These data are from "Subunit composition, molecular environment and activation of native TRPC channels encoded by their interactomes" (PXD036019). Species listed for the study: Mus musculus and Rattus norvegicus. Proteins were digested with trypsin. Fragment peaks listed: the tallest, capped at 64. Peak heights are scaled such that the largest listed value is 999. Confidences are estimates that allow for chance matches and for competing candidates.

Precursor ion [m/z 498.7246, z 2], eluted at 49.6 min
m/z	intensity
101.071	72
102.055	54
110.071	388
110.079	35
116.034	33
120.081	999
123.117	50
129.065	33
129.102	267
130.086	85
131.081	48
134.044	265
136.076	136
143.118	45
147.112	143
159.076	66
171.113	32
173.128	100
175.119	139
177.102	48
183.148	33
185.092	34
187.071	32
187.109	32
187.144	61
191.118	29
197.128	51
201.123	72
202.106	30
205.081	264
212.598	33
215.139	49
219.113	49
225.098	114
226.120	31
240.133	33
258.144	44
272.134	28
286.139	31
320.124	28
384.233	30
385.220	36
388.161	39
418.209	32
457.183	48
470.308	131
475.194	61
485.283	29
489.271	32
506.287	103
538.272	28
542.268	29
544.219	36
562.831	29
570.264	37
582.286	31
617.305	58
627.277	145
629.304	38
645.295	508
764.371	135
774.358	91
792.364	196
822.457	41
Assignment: HSYSLGFAD [almost certain, 99%]
Modified residues: none; Elemental formula: C45H61N11O15; Calculated mass: 995.4349 Da; Precursor error: -0.2 ppm; Cleavages seen: 6 of 8; Termini: one end was not made by the enzyme
Peak labels:
134.04: y1
205.08: y2
225.10: b2
388.16: b3
475.19: b4
645.30: b6
792.36: b7
116.03: y1-H2O
187.07: y2-H2O
457.18: b4-H2O
570.26: b5-H2O
627.28: b6-H2O
774.36: b7-H2O
617.31: a6
764.37: a7
143.12: internal-LG-CO
171.11: internal-LG
173.13: internal-SL-CO
191.12: internal-FA-CO
201.12: internal-SL
219.11: internal-FA
240.13: internal-SLG-H2O
258.14: internal-SLG
110.07: Imm-H
120.08: Imm-F
136.08: Imm-Y